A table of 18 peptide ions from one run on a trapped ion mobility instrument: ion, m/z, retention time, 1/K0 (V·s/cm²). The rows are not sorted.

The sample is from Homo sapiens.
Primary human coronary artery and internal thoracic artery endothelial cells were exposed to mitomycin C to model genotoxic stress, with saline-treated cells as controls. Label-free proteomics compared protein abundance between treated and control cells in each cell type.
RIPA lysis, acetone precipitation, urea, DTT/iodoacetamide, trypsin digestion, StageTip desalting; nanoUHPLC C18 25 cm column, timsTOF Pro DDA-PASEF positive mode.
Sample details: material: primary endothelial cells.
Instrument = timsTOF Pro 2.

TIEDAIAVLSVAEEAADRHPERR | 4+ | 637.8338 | 50.9 min | 0.892
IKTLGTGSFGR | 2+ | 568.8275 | 15.9 min | 0.903
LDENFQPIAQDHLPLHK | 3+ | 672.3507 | 32.3 min | 0.873
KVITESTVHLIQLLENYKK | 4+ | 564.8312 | 47.1 min | 0.820
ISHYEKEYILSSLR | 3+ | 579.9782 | 25.8 min | 0.857
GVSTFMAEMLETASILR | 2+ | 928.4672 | 63.3 min | 1.146
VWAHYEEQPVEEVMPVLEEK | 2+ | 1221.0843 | 46.7 min | 1.261
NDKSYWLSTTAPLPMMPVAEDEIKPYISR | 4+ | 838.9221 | 57.8 min | 1.097
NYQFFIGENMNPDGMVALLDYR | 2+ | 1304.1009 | 61.7 min | 1.302
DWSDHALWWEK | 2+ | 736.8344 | 43.1 min | 0.985
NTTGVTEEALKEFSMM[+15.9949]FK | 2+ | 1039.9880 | 59.3 min | 1.296
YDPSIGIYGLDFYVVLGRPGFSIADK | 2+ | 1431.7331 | 62.0 min | 1.499
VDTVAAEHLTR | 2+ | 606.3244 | 12.6 min | 0.947
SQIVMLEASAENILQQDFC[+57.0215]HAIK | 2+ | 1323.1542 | 60.7 min | 1.452
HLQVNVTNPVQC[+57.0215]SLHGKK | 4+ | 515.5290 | 19.1 min | 0.766
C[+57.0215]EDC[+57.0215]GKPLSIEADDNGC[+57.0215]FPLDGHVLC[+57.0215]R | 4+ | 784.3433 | 40.6 min | 0.987
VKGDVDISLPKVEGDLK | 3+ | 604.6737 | 33.0 min | 0.931
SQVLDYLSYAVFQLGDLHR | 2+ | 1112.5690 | 62.1 min | 1.324